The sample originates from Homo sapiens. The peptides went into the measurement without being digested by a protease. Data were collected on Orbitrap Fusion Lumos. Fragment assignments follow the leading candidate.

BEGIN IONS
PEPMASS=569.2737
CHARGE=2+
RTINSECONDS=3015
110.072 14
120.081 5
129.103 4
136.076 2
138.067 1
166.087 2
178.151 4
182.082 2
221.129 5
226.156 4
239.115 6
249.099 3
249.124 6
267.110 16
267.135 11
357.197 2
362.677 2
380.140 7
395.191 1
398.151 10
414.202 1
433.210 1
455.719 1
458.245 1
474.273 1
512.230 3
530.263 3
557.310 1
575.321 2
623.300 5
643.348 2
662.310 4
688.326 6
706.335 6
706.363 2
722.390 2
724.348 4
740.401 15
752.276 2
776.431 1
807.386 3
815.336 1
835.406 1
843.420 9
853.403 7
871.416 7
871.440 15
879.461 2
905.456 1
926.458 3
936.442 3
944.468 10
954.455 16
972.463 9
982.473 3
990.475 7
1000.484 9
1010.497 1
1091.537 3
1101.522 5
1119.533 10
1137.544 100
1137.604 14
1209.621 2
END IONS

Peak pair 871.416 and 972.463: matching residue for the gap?
A residue mass of 101.048, that of threonine (T), matches the observed gap of 101.047.

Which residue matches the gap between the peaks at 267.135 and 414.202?
The gap equals 147.067 and corresponds to phenylalanine (F), which has a residue mass of 147.068.

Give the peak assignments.
y1 +F 166.087
y2 +T 267.135
y3 +F 414.202
y5 +KT 643.348
y6 +P 740.401
y7 +M 871.440
y8 +E 1000.484
b2 +HE 267.110
b3 +M 398.151
b5 +PK 623.300
b6 +T 724.348
b6 2+ 362.677
b7 +F 871.416
b8 +T 972.463
y2-H2O 249.124
y6-H2O 722.390
y8-H2O 982.473
b2-H2O 249.099
b3-H2O 380.140
b6-H2O 706.335
b7-H2O 853.403
b8-H2O 954.455
a2 239.115
a7 843.420
a8 944.468
prec 1137.544
int PK 226.156
int MPK 357.197
int MPKT 458.245
int PKTF 474.273
int PKTFT 575.321
immonium H 110.072
immonium F 120.081

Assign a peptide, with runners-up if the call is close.
HEMPKTFTF, probability 0.99

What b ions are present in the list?
b2, b3, b5, b6, b7 and b8.

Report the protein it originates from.
Kinesin-like protein KIF3B (KIF3B, O15066), residues 51 to 59.